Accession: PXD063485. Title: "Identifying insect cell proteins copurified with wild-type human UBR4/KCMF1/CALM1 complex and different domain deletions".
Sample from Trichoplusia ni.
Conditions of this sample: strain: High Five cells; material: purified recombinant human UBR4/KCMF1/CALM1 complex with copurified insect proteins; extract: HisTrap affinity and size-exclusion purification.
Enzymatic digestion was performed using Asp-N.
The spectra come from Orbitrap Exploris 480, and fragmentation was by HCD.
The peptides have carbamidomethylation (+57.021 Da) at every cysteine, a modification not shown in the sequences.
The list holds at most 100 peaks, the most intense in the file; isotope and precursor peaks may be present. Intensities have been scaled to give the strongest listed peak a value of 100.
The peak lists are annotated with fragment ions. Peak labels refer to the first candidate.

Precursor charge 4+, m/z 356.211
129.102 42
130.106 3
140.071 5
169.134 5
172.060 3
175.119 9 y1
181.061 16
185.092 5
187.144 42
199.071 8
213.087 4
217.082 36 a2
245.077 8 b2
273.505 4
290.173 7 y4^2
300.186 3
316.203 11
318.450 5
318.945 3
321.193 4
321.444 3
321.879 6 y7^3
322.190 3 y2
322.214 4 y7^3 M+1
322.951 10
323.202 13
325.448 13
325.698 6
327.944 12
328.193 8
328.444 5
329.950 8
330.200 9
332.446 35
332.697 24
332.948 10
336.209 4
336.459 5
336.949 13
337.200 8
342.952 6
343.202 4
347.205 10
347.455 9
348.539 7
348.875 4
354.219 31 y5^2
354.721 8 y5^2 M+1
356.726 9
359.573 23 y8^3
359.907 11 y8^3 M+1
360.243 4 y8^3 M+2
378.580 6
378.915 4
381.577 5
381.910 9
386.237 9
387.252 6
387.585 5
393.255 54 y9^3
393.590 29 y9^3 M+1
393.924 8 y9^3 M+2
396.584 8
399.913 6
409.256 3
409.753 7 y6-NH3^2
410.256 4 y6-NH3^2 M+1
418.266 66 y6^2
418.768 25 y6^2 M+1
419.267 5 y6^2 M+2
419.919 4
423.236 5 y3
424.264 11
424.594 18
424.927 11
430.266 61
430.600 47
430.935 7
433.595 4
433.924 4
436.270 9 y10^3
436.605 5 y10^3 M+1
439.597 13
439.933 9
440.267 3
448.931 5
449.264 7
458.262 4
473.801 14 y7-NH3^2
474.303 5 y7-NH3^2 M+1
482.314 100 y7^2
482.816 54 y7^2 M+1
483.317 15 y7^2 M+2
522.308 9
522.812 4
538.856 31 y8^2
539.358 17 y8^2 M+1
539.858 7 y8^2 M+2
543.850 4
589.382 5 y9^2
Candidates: {"DETLKKKRTFR": 0.99}
Modifications: none; Calculated monoisotopic mass: 1420.8150 Da; Share of listed intensity explained: 47%; Cleavages seen: 10 of 10; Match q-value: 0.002; Peptide ends: one end was not made by the enzyme; Order not shown by the fragments: none